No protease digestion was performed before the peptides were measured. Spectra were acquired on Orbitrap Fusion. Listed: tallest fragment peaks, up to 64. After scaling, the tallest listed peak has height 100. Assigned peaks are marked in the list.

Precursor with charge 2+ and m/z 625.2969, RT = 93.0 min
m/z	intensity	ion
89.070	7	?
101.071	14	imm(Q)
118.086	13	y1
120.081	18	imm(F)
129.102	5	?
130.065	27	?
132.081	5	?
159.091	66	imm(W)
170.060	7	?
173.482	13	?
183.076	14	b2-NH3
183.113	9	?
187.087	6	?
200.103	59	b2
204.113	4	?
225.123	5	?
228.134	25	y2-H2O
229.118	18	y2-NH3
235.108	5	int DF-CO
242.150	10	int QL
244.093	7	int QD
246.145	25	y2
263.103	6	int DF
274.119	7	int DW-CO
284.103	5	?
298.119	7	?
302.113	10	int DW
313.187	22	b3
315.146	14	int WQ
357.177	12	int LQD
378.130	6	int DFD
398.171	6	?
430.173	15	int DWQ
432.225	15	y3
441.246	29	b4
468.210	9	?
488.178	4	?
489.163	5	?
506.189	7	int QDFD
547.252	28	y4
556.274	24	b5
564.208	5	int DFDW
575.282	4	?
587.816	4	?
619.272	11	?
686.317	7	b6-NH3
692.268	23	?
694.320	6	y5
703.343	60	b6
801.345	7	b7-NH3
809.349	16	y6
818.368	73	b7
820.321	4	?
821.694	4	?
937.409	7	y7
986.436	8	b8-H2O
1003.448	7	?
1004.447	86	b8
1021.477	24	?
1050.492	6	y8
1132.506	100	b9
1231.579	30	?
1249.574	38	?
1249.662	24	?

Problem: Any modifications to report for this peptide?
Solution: No, none to report.

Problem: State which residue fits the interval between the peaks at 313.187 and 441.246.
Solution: For a gap of 128.059, the match is glutamine (Q), with residue mass 128.059.

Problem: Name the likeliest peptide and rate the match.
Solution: AQLQDFDWQV
Chance of being right: 0.99